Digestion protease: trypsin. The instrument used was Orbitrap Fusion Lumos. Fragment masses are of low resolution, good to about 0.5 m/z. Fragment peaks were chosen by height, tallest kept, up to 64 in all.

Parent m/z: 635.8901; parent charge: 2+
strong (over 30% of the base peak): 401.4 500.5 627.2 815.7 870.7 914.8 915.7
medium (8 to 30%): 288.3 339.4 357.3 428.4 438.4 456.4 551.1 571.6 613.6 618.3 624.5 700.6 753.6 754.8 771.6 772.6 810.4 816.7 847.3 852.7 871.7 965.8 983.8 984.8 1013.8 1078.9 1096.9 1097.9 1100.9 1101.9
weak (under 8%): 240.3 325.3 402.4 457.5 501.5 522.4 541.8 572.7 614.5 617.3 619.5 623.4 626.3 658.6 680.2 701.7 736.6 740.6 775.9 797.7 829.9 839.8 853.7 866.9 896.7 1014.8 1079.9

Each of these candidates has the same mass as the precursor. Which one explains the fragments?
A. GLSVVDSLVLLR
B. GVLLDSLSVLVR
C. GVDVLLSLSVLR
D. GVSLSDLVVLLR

(A)

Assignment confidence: near certain, 99%
Peak assignments: 914.8 (y8); 815.7 (y7); 627.2 (precursor-H2O++); 401.4 (y3); 500.5 (y4); 915.7 (y8 M+1); 870.7 (b9); 816.7 (y7 M+1); 771.6 (b8); 551.1 (y10++); 983.8 (b10); 700.6 (y6); 1100.9 (y10); 852.7 (b9-H2O); 1096.9 (b11); 613.6 (y5); 288.3 (y2); 456.4 (b5); 753.6 (b8-H2O); 339.4 (b4-H2O); 871.7 (b9 M+1); 965.8 (b10-H2O); 438.4 (b5-H2O); 1013.8 (y9); 984.8 (b10 M+1); 571.6 (b6); 1097.9 (b11 M+1); 1101.9 (y10 M+1); 772.6 (b8 M+1); 1078.9 (b11-H2O); 357.3 (b4); 428.4 (a5); 614.5 (y5 M+1); 853.7 (b9-H2O M+1); 701.7 (y6 M+1); 501.5 (y4 M+1); 1014.8 (y9 M+1); 1079.9 (b11-H2O M+1); 457.5 (b5 M+1); 402.4 (y3 M+1); 240.3 (b3-H2O); 658.6 (b7); 896.7 (y8-H2O); 572.7 (b6 M+1); 797.7 (y7-H2O)